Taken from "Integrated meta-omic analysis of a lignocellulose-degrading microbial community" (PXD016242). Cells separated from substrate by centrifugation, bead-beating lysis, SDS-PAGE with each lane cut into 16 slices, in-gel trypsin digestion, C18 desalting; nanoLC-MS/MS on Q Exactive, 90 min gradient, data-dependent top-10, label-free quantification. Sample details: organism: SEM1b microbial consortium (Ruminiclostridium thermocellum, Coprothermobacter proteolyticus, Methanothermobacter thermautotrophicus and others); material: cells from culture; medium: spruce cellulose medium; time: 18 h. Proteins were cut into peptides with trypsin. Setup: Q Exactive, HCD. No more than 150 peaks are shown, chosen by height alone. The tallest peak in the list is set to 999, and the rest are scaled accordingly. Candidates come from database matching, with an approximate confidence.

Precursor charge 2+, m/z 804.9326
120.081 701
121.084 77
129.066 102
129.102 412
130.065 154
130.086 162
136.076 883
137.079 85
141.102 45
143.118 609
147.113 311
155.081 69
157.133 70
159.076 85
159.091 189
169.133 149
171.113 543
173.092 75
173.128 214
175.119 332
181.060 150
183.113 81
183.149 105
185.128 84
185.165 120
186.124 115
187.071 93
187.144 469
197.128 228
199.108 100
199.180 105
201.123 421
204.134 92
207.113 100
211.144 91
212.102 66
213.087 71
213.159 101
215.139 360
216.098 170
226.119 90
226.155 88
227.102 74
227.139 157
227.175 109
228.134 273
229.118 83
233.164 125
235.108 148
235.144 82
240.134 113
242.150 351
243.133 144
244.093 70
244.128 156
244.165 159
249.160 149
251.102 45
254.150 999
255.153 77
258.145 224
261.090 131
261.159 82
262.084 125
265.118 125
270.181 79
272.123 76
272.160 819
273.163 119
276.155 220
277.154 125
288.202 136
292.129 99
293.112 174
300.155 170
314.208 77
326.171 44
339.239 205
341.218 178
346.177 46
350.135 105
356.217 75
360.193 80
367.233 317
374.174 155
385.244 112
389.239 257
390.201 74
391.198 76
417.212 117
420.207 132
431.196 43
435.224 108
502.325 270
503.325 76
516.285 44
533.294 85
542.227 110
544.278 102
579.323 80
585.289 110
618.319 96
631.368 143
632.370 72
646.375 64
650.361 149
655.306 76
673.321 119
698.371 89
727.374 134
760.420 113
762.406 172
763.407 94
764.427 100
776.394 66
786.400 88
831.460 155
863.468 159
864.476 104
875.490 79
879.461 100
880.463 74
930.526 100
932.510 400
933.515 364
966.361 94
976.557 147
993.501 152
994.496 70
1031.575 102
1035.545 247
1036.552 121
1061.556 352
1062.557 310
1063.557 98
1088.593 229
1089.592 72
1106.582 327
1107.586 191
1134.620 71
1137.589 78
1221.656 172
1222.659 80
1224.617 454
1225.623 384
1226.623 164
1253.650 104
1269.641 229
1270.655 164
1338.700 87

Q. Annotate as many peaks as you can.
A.
129.10  y1-H2O+
130.09  y1-NH3+
136.08  Y immonium
137.08  Y immonium M+1
143.12  a2+
147.11  y1+
171.11  b2+
244.17  a3+
254.15  b3-H2O+
255.15  b3-H2O+ M+1
258.15  y2-H2O+
272.16  b3+
273.16  b3+ M+1
276.16  y2+
300.16  internal EGL
350.14  internal YEG
356.22  internal ELL
367.23  b4-H2O+
374.17  internal LME
385.24  b4+
389.24  y3+
431.20  internal EGLM
502.33  y4+
503.33  y4+ M+1
631.37  y5+
632.37  y5+ M+1
762.41  y6+
763.41  y6+ M+1
875.49  y7+
932.51  y8+
933.52  y8+ M+1
1061.56  y9+
1062.56  y9+ M+1
1063.56  y9+ M+2
1224.62  y10+
1225.62  y10+ M+1
1226.62  y10+ M+2

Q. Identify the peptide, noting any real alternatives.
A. GLTLYEGLMELLEK
Estimated confidence: 99%

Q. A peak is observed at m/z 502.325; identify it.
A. The peak at m/z 502.325 comes from y4+, that is, the last 4 residues (LLEK), charge 1+.

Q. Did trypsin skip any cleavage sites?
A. No missed sites.

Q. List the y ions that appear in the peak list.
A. y1, y2, y3, y4, y5, y6, y7, y8, y9 and y10.

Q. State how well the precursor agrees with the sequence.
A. The computed m/z is 804.9313; the error is therefore +1.6 ppm.